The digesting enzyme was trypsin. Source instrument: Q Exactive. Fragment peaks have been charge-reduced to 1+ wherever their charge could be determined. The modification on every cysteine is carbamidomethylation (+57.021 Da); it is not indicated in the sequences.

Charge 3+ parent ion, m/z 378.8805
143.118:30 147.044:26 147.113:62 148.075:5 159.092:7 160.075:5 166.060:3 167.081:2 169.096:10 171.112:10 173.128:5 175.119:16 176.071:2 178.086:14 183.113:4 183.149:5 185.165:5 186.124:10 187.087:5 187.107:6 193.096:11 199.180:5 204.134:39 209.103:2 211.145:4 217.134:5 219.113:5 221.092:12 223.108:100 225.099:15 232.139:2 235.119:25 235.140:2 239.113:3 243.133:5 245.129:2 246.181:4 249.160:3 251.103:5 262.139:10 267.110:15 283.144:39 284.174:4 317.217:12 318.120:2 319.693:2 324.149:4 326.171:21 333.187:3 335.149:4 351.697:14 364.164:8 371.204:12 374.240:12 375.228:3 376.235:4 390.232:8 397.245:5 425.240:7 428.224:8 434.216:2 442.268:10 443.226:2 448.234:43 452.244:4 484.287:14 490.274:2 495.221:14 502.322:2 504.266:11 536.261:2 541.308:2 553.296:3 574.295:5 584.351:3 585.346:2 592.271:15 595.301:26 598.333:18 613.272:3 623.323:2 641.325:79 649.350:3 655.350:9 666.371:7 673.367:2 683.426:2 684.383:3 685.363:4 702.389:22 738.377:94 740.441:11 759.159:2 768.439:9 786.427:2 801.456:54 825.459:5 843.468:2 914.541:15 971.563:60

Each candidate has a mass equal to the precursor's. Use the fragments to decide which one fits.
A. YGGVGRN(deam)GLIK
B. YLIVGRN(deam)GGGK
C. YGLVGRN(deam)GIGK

Choice C, YGLVGRN(deam)GIGK. Series b and y, matched ions: 4 for A, 4 for B and 10 for C.

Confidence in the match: secure
Explained peaks: y1 (147.113) | y2-H2O (186.124) | y2-NH3 (187.107) | a2 (193.096) | y2 (204.134) | b2 (221.092) | y3 (317.217) | y7^2+ (351.697) | y4 (374.240) | int. VGRN(deam) (428.224) | y7-NH3 (685.363) | y7 (702.389) | y8 (801.456) | y9 (914.541) | y10 (971.563)